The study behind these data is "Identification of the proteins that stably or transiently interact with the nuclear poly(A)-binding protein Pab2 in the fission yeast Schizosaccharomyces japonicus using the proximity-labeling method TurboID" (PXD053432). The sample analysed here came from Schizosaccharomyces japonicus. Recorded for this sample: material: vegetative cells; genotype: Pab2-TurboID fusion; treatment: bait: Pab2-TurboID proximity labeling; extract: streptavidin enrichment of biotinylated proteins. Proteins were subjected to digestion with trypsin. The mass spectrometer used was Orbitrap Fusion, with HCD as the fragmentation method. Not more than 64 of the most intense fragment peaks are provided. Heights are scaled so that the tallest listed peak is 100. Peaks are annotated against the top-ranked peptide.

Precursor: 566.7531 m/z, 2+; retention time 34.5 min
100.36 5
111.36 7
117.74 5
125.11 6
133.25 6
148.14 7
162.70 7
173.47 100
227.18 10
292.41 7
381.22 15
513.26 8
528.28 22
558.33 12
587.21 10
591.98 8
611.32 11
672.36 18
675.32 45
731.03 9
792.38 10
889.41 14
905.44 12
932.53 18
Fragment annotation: 381.22 y3, 528.28 y4, 587.21 b5-H2O, 611.32 y5-CH4SO, 675.32 y5, 889.41 y7
Suggested sequence: ENDVM[Oxidation]FFSK
Match confidence: 99%
Error: +0.9 ppm | Explained intensity: 32% | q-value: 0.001 | Protein match: Zuotin (zuo1, B6K3B0) | Residues: 434-442 | Taxon: Schizosaccharomyces japonicus | Measured neutral mass: 1131.492 Da